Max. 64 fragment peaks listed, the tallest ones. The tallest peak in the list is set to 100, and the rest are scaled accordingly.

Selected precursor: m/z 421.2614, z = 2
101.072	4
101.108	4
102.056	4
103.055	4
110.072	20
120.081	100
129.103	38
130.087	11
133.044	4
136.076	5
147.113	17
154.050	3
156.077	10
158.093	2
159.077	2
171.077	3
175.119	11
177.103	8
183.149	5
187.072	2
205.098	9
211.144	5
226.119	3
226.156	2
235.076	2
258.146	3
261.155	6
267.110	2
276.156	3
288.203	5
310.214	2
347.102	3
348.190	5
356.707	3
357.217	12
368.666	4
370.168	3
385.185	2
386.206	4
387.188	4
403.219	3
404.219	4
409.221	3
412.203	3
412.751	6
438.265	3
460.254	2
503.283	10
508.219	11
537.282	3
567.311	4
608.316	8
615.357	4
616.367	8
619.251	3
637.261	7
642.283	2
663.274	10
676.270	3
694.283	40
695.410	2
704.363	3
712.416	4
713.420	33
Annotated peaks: 147.113 -> y1, 276.156 -> y2, 404.219 -> y3, 503.283 -> y4, 616.367 -> y5, 713.420 -> y6, 357.217 -> y6^2+, 226.156 -> b2, 695.410 -> b6, 129.103 -> y1-H2O, 130.087 -> y1-NH3, 258.146 -> y2-H2O, 386.206 -> y3-H2O, 387.188 -> y3-NH3, 211.144 -> b4-NH3^2+, 101.108 -> a1, 412.751 -> precursor-NH3^2+, 310.214 -> int(PIV), 567.311 -> int(PIVQE), 101.072 -> Q immonium, 102.056 -> E immonium
ID: KPIVQEK, low, 50%; or KPLVQEK, low, 50%

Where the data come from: Cleavage enzyme: trypsin. Fragment spectra were generated by HCD and measured on Q Exactive.